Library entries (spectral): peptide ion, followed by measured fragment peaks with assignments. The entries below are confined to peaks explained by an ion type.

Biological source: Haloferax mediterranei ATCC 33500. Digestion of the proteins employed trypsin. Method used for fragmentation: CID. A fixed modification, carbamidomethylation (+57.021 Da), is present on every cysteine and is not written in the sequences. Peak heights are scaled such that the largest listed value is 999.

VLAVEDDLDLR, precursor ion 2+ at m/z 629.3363
72.080	278	immonium V
86.096	298	immonium L/I
143.117	113	int AV-CO
171.111	161	int AV
185.166	999	a2
213.158	893	b2
284.198	544	b3
288.203	163	y2
355.272	120	a4
383.264	222	b4
512.312	50	b5
516.310	57	y4
855.433	54	b8
875.413	386	y7
974.483	216	y8
1045.509	274	y9
1065.538	47	b10-H2O
Assignment confidence: high

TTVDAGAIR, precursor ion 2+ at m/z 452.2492
72.080	484	immonium V
74.060	175	a1
86.097	219	immonium L/I
175.106	999	a2
185.092	486	b2-H2O
203.101	264	b2
302.170	160	b3
351.200	118	y7++
359.237	165	y3
416.260	175	y4
443.727	155	p-NH3++
487.299	143	y5
602.326	337	y6
701.396	748	y7
802.433	179	y8
Assignment confidence: high